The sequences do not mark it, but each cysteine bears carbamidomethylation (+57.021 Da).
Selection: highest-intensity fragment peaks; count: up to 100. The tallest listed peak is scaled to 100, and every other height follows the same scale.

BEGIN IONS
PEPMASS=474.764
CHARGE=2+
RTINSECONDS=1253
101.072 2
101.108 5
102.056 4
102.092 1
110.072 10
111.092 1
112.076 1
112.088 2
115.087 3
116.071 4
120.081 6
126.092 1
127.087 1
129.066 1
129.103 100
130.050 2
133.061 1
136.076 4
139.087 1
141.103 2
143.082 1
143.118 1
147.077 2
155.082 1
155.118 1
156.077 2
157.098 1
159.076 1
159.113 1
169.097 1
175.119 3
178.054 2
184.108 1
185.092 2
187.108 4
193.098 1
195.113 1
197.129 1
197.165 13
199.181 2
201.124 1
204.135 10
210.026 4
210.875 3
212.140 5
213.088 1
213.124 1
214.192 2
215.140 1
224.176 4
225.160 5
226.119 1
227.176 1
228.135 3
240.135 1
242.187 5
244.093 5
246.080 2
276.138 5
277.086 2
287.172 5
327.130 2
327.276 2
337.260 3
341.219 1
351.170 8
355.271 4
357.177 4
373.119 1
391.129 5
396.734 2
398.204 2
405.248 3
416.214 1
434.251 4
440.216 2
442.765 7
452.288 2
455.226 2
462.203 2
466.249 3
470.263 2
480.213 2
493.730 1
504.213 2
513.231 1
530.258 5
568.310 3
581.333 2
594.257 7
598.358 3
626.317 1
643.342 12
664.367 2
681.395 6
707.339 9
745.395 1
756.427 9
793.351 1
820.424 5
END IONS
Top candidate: KLINEM[Oxidation]KG
Match confidence: 0.99
Modifications: oxidation on M6 | Intensity explained: 38% | Bond coverage: 6 of 7 | Precursor neutral mass: 947.513 Da | Residues whose order the peaks leave open: K7-G8
Assigned peaks:
- y6-CH4SO+, 643.342
- y2+, 204.135
- y7-CH4SO+, 756.427
- y6+, 707.339
- y3+, 351.170
- parent-CH4SO++, 442.765
- y5+, 594.257
- b6-CH4SO+, 681.395
- y7+, 820.424
- int(NEM[Oxidation]), 391.129
- b2-NH3+, 225.160
- a1+, 101.108
- y5-CH4SO+, 530.258
- b2+, 242.187
- y3-CH4SO+, 287.172
- y2-NH3+, 187.108
- b3+, 355.271
- b2-H2O+, 224.176
- immonium E, 102.056
- int(INE), 357.177
- b3-H2O+, 337.260
- b5+, 598.358
- parent-NH3++, 466.249
- y4-H2O+, 462.203
- int(INEM[Oxidation]), 504.213
- y4+, 480.213
- b4-NH3+, 452.288
- b5-NH3+, 581.333
- a2+, 214.192
- int(LINE), 470.263
- a3+, 327.276
- b6+, 745.395
- int(LIN), 341.219
- y4-CH4SO+, 416.214
- int(NEM[Oxidation]-H2O), 373.119

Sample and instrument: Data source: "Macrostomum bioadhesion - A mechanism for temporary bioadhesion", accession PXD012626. Origin (species): Macrostomum lignano. Peptides were produced with Lys-N as the protease. These are HCD spectra acquired on Q Exactive.